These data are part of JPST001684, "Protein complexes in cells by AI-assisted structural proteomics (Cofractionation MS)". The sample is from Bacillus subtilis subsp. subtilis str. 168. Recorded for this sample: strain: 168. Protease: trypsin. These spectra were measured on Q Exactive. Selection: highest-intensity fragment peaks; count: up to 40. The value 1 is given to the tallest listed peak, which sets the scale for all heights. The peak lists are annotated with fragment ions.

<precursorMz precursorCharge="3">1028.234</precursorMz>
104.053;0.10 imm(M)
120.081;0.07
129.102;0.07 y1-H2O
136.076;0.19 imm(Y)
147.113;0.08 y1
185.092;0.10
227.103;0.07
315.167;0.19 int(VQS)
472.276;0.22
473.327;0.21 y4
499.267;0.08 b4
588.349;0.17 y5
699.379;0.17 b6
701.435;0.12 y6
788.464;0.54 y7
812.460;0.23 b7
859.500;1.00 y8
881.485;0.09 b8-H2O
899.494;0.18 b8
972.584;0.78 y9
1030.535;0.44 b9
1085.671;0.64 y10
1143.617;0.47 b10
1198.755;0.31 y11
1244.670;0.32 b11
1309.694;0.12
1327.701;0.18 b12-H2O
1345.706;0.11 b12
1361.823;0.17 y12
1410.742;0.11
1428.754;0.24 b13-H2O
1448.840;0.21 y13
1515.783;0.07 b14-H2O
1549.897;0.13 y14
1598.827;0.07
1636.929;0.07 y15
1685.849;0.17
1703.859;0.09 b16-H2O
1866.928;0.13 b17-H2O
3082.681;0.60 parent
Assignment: DRVQSILSMLTTTSTSYLLLASLDVARK (confident, 99%)
Modifications: none
Chemical formula: C134H232N36O44S
Intensity explained: 90%
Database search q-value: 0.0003
Source protein: Arginine decarboxylase (speA, P21885)
Taxon: Bacillus subtilis
Order taken from the database: D1-Q4, S5-I6, V25-R27